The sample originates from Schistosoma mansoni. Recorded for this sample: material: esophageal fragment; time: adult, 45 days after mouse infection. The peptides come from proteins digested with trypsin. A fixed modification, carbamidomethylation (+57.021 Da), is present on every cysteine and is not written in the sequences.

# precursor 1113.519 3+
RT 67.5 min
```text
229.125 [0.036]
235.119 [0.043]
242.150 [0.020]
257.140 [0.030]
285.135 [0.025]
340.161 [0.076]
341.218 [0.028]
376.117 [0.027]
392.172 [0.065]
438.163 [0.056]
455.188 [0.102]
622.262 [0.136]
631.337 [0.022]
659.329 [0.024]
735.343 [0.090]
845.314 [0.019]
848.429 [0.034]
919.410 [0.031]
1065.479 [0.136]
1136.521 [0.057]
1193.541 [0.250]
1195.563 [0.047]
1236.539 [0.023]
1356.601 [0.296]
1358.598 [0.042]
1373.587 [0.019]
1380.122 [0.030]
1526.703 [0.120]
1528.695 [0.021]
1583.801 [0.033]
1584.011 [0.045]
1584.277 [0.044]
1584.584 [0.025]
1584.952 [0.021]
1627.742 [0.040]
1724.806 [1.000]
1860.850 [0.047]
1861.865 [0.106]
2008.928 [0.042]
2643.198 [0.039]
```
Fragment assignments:
- 392.172: y(3) +GCR
- 622.262: y(5) +TE
- 735.343: y(6) +I
- 848.429: y(7) +L
- 1065.479: y(9) +GC
- 1136.521: y(10) +A
- 1193.541: y(11) +G
- 1356.601: y(12) +Y
- 1526.703: y(14) +GI
- 1627.742: y(15) +T
- 1724.806: y(16) +P
- 1861.865: y(17) +H
- 2008.928: y(18) +F
- 2643.198: y(23)
- 242.150: b(3) +AGL
- 235.119: int HP
- 257.140: int FH-CO
- 285.135: int FH
- 340.161: int PNQ
- 376.117: int DME
- 455.188: int PNQD
Proposed sequence: AGLPNQDMEFVQFHPTGIYGAGCLITEGCR
Est. probability: 0.99
Competing matches: none found
Mods: only the fixed ones | Calculated mass: 3337.5318 Da | Share of listed intensity explained: 82% | Bonds covered: 15 of 29 | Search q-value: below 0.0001 | Protein match: Succinate dehydrogenase [ubiquinone] flavoprotein subunit, mitochondrial (G4LY63) | Location: 266-295 | Organism: Schistosoma mansoni | Precursor neutral mass: 3337.535 Da | Residues whose order the peaks leave open: A1-L3, P4-D7, M8-Q12, G17-I18, G22-C23, T26-E27, G28-R30